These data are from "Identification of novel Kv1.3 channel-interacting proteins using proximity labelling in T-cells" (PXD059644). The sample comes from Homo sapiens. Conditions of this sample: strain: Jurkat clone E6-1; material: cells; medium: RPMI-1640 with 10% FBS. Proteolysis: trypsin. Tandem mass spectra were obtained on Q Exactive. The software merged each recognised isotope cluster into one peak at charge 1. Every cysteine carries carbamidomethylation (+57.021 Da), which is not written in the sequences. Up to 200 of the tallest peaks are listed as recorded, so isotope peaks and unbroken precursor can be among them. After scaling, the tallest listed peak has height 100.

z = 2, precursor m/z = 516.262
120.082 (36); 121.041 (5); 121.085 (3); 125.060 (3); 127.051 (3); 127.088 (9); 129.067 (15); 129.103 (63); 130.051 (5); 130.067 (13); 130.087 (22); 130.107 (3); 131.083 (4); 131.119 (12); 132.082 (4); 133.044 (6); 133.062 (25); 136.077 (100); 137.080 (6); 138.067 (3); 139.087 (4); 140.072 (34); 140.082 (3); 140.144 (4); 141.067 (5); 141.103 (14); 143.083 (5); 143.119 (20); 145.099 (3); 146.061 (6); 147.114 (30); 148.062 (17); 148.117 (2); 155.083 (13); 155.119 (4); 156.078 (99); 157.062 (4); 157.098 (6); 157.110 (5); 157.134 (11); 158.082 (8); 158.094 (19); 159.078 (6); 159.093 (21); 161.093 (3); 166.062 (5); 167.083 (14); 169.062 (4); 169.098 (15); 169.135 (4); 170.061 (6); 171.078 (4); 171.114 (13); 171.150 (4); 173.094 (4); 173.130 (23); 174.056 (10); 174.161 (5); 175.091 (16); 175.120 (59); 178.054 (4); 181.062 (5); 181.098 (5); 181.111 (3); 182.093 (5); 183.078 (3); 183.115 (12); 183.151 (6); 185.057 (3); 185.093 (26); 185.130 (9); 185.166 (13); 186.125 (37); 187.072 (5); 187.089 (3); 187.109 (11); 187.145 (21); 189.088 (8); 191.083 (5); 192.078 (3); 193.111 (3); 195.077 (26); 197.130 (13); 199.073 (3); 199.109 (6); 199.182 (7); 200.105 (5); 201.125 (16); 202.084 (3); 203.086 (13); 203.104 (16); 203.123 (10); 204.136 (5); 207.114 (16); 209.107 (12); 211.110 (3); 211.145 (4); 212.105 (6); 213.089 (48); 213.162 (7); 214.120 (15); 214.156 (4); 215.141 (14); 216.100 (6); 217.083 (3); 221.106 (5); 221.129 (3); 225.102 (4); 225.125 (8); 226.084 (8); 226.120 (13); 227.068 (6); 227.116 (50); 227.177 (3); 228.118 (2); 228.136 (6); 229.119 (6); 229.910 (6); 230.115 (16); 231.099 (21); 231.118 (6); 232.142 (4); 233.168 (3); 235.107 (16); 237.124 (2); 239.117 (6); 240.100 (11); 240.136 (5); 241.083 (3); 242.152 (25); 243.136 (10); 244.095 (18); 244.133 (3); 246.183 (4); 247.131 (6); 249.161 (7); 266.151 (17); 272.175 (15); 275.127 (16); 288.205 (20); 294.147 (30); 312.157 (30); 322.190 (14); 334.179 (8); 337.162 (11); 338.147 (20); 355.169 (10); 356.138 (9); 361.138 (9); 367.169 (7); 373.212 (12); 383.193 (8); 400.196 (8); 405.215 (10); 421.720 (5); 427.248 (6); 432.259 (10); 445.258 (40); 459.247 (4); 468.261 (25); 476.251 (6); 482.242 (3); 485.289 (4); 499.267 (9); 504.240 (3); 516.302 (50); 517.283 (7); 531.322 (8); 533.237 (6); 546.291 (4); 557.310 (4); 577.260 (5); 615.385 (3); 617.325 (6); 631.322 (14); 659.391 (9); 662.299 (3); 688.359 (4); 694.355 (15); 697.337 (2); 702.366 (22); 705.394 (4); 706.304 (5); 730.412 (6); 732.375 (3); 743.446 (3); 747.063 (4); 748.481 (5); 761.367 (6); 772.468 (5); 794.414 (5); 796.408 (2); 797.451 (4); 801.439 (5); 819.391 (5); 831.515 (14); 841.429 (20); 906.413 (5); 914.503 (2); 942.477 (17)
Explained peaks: 157.11 [y1-H2O], 158.09 [y1-NH3], 159.09 [W immonium], 175.12 [y1], 203.10 [a2], 213.09 [b2-H2O], 231.10 [b2], 272.18 [y2], 801.44 [y6]
Sequences that fit:
1) ETEIWTPR, 75%